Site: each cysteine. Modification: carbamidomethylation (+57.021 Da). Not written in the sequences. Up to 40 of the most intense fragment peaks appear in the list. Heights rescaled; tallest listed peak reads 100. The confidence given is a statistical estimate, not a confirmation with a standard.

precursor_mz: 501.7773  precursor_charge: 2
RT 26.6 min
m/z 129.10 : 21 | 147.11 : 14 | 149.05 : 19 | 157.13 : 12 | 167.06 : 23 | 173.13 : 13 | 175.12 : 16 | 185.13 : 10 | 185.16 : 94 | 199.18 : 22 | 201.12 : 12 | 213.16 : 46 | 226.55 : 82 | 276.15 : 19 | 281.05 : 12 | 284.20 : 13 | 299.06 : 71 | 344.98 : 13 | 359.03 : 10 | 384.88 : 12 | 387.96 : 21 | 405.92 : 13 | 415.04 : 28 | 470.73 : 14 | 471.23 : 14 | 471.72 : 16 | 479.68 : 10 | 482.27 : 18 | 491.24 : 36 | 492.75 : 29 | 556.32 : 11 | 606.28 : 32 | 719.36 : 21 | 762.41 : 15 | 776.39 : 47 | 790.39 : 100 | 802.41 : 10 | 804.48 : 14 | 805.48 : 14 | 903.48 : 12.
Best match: VLAIDSGAEK - 99%
PTMs: none
Monoisotopic mass: 1001.5393 Da
Mass error: +0.7 ppm
Backbone bonds with an ion: 7 of 9
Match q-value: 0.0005
From protein: alcohol dehydrogenase (FOMPIDRAFT_1032108, S8FFE8)
Location: 209-218
Measured neutral mass: 1001.540 Da
Order taken from the database: S6-A8
Assignments: 147.11 is y1 | 276.15 is y2 | 491.24 is y5 | 606.28 is y6 | 719.36 is y7 | 790.39 is y8 | 903.48 is y9 | 213.16 is b2 | 284.20 is b3 | 129.10 is y1-H2O | 185.16 is a2

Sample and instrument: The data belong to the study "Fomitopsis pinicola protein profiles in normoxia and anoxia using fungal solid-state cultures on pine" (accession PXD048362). The sample under study is from Fomitopsis pinicola. Proteolysis: trypsin. The instrument used was Orbitrap Exploris 480.